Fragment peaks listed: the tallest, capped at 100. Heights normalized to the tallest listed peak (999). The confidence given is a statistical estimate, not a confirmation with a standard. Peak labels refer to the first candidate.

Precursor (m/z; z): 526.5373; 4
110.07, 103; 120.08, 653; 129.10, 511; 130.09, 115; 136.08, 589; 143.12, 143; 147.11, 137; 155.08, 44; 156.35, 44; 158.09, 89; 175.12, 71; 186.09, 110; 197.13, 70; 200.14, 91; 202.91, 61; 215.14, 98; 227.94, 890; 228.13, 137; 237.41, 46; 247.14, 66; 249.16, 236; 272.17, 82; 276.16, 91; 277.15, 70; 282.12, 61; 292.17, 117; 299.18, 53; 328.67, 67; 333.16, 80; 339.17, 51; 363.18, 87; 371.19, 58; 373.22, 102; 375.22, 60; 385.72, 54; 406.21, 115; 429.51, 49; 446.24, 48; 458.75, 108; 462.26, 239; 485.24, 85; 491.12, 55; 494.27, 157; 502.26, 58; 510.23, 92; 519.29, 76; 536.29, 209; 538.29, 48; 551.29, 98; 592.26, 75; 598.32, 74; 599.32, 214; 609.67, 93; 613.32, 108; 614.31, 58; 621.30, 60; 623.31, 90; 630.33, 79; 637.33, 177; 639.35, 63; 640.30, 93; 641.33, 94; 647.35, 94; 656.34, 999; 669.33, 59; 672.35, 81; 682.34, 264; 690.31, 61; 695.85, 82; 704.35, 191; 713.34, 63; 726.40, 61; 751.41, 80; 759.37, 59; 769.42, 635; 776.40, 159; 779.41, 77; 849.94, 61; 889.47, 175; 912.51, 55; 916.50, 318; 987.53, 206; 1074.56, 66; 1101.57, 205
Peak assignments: y6+ (656.34), imm(F) (120.08), y7+ (769.42), imm(Y) (136.08), y1-H2O+ (129.10), y8+ (916.50), y4+ (462.26), a2+ (249.16), y5+ (599.32), y9+ (987.53), y10+ (1101.57), b7+ (889.47), y9++ (494.27), int(NL) (228.13), y1+ (147.11), int(YK) (292.17), y1-NH3+ (130.09), int(YKN) (406.21), int(NA) (186.09), y8++ (458.75), imm(H) (110.07), y10++ (551.29), y16+++ (609.67), int(NL-CO) (200.14), y2+ (276.16), int(NA-CO) (158.09), int(NLQE) (485.24), y12++ (672.35), int(NAF) (333.16), y7-H2O+ (751.41), b4+ (519.29), b2+ (277.15), y6++ (328.67), int(GHS) (282.12), y15++ (849.94), y3+ (375.22), b4-NH3+ (502.26), int(LQE) (371.19), int(INAF) (446.24)
Possible peptides:
#1 IYKNLQEINAFIGHSVEK [98%]
Molecular formula: C96H151N25O28
Error: +1.9 ppm
Matched intensity: 61%
Measured neutral mass: 2102.120 Da

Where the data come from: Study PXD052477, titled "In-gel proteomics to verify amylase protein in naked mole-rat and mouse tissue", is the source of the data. Organisms in this study: Mus musculus and Heterocephalus glaber. Experimental condition: extract: in-gel tryptic digest. The protease here was trypsin. Acquisition details: instrument Orbitrap Exploris 480, fragmentation HCD.